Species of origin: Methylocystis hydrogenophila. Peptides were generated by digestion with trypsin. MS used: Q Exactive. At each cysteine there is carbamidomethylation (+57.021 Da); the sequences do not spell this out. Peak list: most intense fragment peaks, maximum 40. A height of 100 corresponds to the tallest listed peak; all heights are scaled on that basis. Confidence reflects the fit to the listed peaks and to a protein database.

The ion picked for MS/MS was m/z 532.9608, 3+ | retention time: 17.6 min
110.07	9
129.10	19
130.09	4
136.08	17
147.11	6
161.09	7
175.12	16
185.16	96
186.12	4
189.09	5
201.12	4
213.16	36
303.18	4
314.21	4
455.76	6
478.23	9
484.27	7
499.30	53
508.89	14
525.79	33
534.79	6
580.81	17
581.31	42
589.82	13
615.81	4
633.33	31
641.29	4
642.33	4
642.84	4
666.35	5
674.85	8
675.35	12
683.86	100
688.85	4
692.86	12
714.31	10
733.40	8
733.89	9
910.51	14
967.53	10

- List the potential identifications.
  LVTSQTGPEGKPVQR
How sure: 99%
Other possibilities: none

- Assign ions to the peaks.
  161.09: internal-TS-CO | 175.12: y1 | 185.16: a2 | 186.12: internal-GK | 189.09: internal-TS | 201.12: internal-VT | 213.16: b2 | 303.18: y2 | 314.21: b3 | 455.76: y8²⁺ | 484.27: y9²⁺ | 499.30: y4 | 525.79: y10-H2O²⁺ | 534.79: y10²⁺ | 589.82: y11-H2O²⁺ | 633.33: y12-H2O²⁺ | 683.86: y13-H2O²⁺ | 692.86: y13²⁺ | 733.40: y14-H2O²⁺ | 733.89: y14-NH3²⁺ | 910.51: y8 | 967.53: y9